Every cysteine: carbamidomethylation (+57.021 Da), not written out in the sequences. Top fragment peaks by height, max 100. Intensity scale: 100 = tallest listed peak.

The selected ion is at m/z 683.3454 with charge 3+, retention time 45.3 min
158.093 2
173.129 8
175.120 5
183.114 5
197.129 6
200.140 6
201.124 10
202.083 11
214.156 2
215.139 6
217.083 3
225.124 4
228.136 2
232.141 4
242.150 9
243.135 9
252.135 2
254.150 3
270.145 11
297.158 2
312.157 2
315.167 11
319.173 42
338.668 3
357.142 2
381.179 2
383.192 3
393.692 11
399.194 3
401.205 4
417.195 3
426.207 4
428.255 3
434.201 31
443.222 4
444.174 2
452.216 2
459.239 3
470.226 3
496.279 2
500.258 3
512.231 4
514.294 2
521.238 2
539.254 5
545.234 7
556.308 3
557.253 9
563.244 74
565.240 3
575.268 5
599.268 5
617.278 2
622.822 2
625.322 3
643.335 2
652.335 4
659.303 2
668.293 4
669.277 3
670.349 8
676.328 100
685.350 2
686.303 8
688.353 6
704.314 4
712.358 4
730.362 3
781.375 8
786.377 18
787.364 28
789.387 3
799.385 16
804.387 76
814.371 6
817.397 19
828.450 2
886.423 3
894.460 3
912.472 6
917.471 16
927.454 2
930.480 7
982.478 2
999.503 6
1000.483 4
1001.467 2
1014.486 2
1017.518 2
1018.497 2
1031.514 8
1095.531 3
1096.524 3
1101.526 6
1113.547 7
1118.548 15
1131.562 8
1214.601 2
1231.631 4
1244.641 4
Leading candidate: LSSEGTLEISNIQIEDSGR (confidence 99%)
Mods: none; Bond coverage: 15 of 18; Protein: Leucine-rich repeat neuronal protein 1 (LRRN1, Q6UXK5); Residues: 478-496; Taxon: Homo sapiens; Precursor neutral mass: 2047.014 Da
Fragment matches:
158.093  y1-NH3
173.129  a2
175.120  y1
183.114  b2-H2O
197.129  int. TL-H2O
200.140  int. NI-CO
201.124  b2
202.083  int. SN
214.156  int. IQ-CO
215.139  int. TL
217.083  int. SE
225.124  int. LE-H2O
228.136  int. NI
232.141  y2
242.150  int. IQ
243.135  int. LE
270.145  b3-H2O
297.158  int. ISN-H2O
315.167  int. ISN
319.173  y3
338.668  y6^2+
393.692  y7-H2O^2+
401.205  int. EGTL
417.195  b4
428.255  int. ISNI
434.201  y4
459.239  y8^2+
545.234  y5-H2O
557.253  b6-H2O
563.244  y5
575.268  b6
659.303  y6-NH3
670.349  b7-H2O
676.328  y6
688.353  b7
786.377  y7-H2O
787.364  y7-NH3
799.385  b8-H2O
804.387  y7
817.397  b8
912.472  b9-H2O
917.471  y8
930.480  b9
999.503  b10-H2O
1014.486  y9-NH3
1017.518  b10
1031.514  y9
1101.526  y10-NH3
1113.547  b11-H2O
1118.548  y10
1131.562  b11
1214.601  y11-NH3
1231.631  y11
1244.641  b12

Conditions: The origin of the sample is Homo sapiens. The proteins had been digested by trypsin. Precursors were fragmented using HCD.